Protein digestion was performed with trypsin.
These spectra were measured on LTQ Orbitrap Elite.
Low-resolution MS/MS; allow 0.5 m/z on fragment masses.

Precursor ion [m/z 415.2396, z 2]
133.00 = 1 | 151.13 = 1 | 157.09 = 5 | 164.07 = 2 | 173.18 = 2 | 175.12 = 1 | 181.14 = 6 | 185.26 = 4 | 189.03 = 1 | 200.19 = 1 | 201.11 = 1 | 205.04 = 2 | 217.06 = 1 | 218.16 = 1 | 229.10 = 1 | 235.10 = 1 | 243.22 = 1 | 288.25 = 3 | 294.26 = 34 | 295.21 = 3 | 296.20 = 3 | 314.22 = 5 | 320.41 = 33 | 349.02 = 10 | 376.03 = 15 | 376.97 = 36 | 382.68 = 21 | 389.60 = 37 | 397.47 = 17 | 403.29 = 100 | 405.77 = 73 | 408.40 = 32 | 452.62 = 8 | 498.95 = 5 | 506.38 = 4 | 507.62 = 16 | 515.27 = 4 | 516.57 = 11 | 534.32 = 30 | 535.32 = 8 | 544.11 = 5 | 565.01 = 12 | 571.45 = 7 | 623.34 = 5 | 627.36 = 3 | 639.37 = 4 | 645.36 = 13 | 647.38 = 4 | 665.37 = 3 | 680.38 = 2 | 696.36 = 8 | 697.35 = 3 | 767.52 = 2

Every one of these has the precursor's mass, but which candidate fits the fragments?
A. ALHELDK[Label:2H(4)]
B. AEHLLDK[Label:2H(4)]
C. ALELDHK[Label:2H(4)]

ALELDHK[Label:2H(4)], listed as C. Looking at matched b and y ions, we get 3 for A, 2 for B and 7 for C.

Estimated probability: 95%
Fragment ions: y3 = 403.29, prec-H2O^2 = 405.77, y5 = 645.36, y4 = 516.57, b3 = 314.22, a2 = 157.09, b2 = 185.26, y5-H2O = 627.36, y2 = 288.25